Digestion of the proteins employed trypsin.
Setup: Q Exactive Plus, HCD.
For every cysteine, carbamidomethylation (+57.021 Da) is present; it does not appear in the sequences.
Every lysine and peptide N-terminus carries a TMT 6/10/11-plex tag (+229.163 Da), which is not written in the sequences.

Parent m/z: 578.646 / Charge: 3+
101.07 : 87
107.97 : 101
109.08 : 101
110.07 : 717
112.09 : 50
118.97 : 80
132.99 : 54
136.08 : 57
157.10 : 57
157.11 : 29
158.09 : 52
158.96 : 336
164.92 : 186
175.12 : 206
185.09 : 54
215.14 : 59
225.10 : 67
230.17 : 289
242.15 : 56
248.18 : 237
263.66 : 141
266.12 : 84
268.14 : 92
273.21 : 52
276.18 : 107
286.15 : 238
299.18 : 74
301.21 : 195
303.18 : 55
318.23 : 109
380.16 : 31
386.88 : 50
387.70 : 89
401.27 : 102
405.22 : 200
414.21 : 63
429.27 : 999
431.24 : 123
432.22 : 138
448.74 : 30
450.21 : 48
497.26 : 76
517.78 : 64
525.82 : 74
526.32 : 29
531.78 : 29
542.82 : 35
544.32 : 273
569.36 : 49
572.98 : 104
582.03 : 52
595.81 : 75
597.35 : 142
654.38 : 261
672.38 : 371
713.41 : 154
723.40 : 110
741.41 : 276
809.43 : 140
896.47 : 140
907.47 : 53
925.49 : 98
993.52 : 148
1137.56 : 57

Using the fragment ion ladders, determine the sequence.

From precursor m/z 578.646 and charge 3+, the neutral mass comes to 1732.916 Da.

Here is the y series, read from the C-terminus and starting from water plus a proton (19.018):
y1 175.12: +156.10 = R
y2 303.18: +128.06 = Q
y3 431.24: +128.06 = Q
y4 544.32: +113.08 = L/I
y5 672.38: +128.06 = Q
y6 809.43: +137.05 = H
y7 896.47: +87.04 = S
y8 993.52: +97.05 = P
Beyond the last y ion, up to the whole peptide (MH+): 740.40 = unidentified residues

From a start of one proton (1.007), the b ions read from the N-terminal end:
b1 301.21: +300.20 = A with the terminal +229.16
b2 429.27: +128.06 = Q
b3 526.32: +97.05 = P
b4 597.35: +71.03 = A
b5 654.38: +57.03 = G
b6 741.41: +87.03 = S
b8 925.49: +184.08 = maybe P + S; order not shown

Spectrum assigned to AQPAGSPSHQIQQR (calc. 1732.917 Da). These steps cannot tell L from I.

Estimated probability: 99%
Fragment matches:
| m/z | ion |
|---|---|
| 429.27 | b2 |
| 110.07 | immonium H |
| 672.38 | y5 |
| 230.17 | cleaved tag |
| 741.41 | b6 |
| 544.32 | y4 |
| 654.38 | b5 |
| 286.15 | y2-NH3 |
| 175.12 | y1 |
| 405.22 | y6^2 |
| 301.21 | b1 |
| 713.41 | a6 |
| 993.52 | y8 |
| 597.35 | b4 |
| 809.43 | y6 |
| 896.47 | y7 |
| 431.24 | y3 |
| 723.40 | b6-H2O |
| 572.98 | precursor-NH3^3 |
| 401.27 | a2 |
| 925.49 | b8 |
| 101.07 | immonium Q |
| 266.12 | int HQ |
| 497.26 | y8^2 |
| 595.81 | b10^2 |
| 225.10 | int SH |
| 414.21 | y3-NH3 |
| 157.10 | int SP-CO |
| 242.15 | int QI |
| 303.18 | y2 |
| 185.09 | int SP |
| 158.09 | y1-NH3 |
| 273.21 | a1 |
| 112.09 | immonium R-NH3 |
| 569.36 | a4 |
| 450.21 | int PSHQ |
| 448.74 | y7^2 |
| 157.11 | y1-H2O |
| 526.32 | b3 |
| 531.78 | b9^2 |